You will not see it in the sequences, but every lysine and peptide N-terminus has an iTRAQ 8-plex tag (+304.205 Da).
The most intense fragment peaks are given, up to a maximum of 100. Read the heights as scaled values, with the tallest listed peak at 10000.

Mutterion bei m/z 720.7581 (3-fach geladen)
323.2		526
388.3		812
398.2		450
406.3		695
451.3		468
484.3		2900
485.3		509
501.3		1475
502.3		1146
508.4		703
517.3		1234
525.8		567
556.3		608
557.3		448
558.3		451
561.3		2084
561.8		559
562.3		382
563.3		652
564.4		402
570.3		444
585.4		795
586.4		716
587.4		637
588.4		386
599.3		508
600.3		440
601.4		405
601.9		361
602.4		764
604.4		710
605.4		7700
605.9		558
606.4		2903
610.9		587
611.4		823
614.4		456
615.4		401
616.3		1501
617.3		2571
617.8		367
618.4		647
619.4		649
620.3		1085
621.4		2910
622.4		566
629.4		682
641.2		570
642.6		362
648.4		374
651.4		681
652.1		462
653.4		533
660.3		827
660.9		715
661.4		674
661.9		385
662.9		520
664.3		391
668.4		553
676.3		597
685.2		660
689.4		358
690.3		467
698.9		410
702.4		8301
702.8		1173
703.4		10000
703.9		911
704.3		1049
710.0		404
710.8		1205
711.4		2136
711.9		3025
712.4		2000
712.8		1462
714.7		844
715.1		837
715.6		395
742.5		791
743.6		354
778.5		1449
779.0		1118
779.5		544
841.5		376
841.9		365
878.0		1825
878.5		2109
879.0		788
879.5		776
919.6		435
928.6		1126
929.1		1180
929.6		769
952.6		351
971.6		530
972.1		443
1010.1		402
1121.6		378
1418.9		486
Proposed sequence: TPYLGDVAVVVHPGK
Certainty: strong
Mods: only the fixed ones | Bonds covered: 8 of 14 | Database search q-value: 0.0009 | Protein: Dihydropyrimidinase-related protein 5 (DPYSL5, Q9BPU6) | Protein positions: 490-504 | Taxon: Homo sapiens | Measured neutral mass: 2159.252 Da
Peak assignments: 406.3 is b1 | 451.3 is y1 | 508.4 is y2 | 561.3 is b8++ | 605.4 is y3 | 648.4 is b3-H2O | 660.3 is b10++ | 662.9 is y10++ | 714.7 is prec-H2O+++ | 742.5 is y4 | 743.6 is y4 13C | 778.5 is b12++ | 841.5 is y5 | 878.5 is y14++ | 1121.6 is b8 | 1418.9 is b11

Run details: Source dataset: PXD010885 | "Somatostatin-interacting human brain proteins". Material from Homo sapiens was analysed. Conditions of this sample: material: brain frontal lobe extract; clinical group: non-dementia postmortem; extract: streptavidin affinity capture eluate with biotinylated somatostatin peptide baits; mixed baits: SST28, SST14, SST14Δ7–10 control. Proteins were subjected to digestion with trypsin. Instrument: Orbitrap Fusion ETD, CID. Fragment masses are of low resolution, good to about 0.5 m/z.